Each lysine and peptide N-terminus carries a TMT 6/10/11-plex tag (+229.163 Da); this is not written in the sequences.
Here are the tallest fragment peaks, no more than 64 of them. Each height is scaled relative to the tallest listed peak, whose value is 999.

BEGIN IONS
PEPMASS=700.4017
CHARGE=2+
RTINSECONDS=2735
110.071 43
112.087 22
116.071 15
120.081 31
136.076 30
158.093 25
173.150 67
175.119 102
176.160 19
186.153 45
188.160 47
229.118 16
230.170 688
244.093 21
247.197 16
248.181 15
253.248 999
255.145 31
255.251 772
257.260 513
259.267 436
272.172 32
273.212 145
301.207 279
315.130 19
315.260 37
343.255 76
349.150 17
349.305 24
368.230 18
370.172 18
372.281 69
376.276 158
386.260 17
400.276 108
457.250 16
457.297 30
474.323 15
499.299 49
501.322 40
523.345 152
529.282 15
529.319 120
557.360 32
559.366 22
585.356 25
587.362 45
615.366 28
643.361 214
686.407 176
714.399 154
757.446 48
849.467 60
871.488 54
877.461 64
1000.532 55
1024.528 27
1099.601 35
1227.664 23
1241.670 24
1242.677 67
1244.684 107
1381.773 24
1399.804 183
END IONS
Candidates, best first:
- AVENAYFK - high
Modifications: only the fixed ones; Chemical formula: C60[13C]8H104N12[15N]2O17; Theoretical neutral mass: 1398.7913 Da; Explained intensity: 43%; Organism: Pisum sativum; Order taken from the database: none
Annotated peaks: 376.276 is y1 | 523.345 is y2 | 686.407 is y3 | 757.446 is y4 | 871.488 is y5 | 1000.532 is y6 | 1099.601 is y7 | 301.207 is b1 | 400.276 is b2 | 529.319 is b3 | 643.361 is b4 | 714.399 is b5 | 877.461 is b6 | 1024.528 is b7 | 273.212 is a1 | 372.281 is a2 | 501.322 is a3 | 615.366 is a4 | 849.467 is a6 | 1399.804 is precursor | 315.130 is internal ENA | 349.150 is internal NAY | 120.081 is immonium F | 136.076 is immonium Y | 230.170 is cleaved tag

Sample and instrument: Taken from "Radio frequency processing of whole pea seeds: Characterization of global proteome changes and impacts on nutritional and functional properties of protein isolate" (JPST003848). Taxonomy: Lathyrus oleraceus subsp. oleraceus. Conditions of this sample: material: seed protein isolate. The protease here was trypsin. Source instrument: Q Exactive.